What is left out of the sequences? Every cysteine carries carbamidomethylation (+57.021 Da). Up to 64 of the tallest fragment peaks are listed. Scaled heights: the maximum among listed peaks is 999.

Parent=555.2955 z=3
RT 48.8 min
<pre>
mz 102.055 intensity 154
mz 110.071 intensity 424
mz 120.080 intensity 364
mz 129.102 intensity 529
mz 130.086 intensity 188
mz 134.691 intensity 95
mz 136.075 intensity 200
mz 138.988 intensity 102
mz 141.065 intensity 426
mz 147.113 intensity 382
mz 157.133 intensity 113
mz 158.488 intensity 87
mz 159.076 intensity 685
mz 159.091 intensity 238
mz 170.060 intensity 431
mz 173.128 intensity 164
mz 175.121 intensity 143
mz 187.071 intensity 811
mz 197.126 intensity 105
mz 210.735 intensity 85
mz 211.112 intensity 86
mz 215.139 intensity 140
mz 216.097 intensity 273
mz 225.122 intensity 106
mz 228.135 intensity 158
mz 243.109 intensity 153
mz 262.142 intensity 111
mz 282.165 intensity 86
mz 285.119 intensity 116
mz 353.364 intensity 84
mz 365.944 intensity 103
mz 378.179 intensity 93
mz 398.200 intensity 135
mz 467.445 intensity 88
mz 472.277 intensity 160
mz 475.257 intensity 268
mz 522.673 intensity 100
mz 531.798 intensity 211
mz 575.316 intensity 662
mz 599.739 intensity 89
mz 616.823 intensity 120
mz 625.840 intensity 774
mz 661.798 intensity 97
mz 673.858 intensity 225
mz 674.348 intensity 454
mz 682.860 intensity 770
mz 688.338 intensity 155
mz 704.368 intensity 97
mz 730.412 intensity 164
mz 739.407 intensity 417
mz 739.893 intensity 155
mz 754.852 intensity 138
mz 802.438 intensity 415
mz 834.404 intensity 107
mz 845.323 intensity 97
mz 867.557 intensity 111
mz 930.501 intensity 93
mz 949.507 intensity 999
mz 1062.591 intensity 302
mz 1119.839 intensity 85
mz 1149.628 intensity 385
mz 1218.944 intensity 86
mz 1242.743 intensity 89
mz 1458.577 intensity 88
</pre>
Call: GELNTSIFSSRPIDK [99%]
Chemical formula: C72H118N20O25
Calculated mass: 1662.8577 Da
Explained intensity: 63%
Bond coverage: 10 of 14
Protein match: Prenylcysteine oxidase 1 (PCYOX1, Q9UHG3)
Location: 350-364
Species: Homo sapiens
Order not shown by the fragments: G1-E2, S9-R11, P12-I13
Assigned peaks:
<pre>
mz 102.055 intensity 154 [imm(E)]
mz 110.071 intensity 424 [?]
mz 120.080 intensity 364 [imm(F)]
mz 129.102 intensity 529 [y1-H2O+]
mz 130.086 intensity 188 [y1-NH3+]
mz 134.691 intensity 95 [?]
mz 136.075 intensity 200 [?]
mz 138.988 intensity 102 [?]
mz 141.065 intensity 426 [?]
mz 147.113 intensity 382 [y1+]
mz 157.133 intensity 113 [?]
mz 158.488 intensity 87 [?]
mz 159.076 intensity 685 [a2+]
mz 159.091 intensity 238 [?]
mz 170.060 intensity 431 [?]
mz 173.128 intensity 164 [?]
mz 175.121 intensity 143 [?]
mz 187.071 intensity 811 [b2+]
mz 197.126 intensity 105 [?]
mz 210.735 intensity 85 [?]
mz 211.112 intensity 86 [?]
mz 215.139 intensity 140 [?]
mz 216.097 intensity 273 [internal NT]
mz 225.122 intensity 106 [?]
mz 228.135 intensity 158 [internal LN]
mz 243.109 intensity 153 [?]
mz 262.142 intensity 111 [y2+]
mz 282.165 intensity 86 [?]
mz 285.119 intensity 116 [?]
mz 353.364 intensity 84 [?]
mz 365.944 intensity 103 [?]
mz 378.179 intensity 93 [?]
mz 398.200 intensity 135 [?]
mz 467.445 intensity 88 [?]
mz 472.277 intensity 160 [y4+]
mz 475.257 intensity 268 [y8++]
mz 522.673 intensity 100 [?]
mz 531.798 intensity 211 [y9++]
mz 575.316 intensity 662 [y10++]
mz 599.739 intensity 89 [?]
mz 616.823 intensity 120 [?]
mz 625.840 intensity 774 [y11++]
mz 661.798 intensity 97 [?]
mz 673.858 intensity 225 [y12-H2O++]
mz 674.348 intensity 454 [y12-NH3++]
mz 682.860 intensity 770 [y12++]
mz 688.338 intensity 155 [?]
mz 704.368 intensity 97 [?]
mz 730.412 intensity 164 [?]
mz 739.407 intensity 417 [y13++]
mz 739.893 intensity 155 [?]
mz 754.852 intensity 138 [?]
mz 802.438 intensity 415 [y7+]
mz 834.404 intensity 107 [?]
mz 845.323 intensity 97 [?]
mz 867.557 intensity 111 [?]
mz 930.501 intensity 93 [?]
mz 949.507 intensity 999 [y8+]
mz 1062.591 intensity 302 [y9+]
mz 1119.839 intensity 85 [?]
mz 1149.628 intensity 385 [y10+]
mz 1218.944 intensity 86 [?]
mz 1242.743 intensity 89 [?]
mz 1458.577 intensity 88 [?]
</pre>

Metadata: Taxonomy: Homo sapiens. The protease here was trypsin. Fragmentation was carried out by HCD.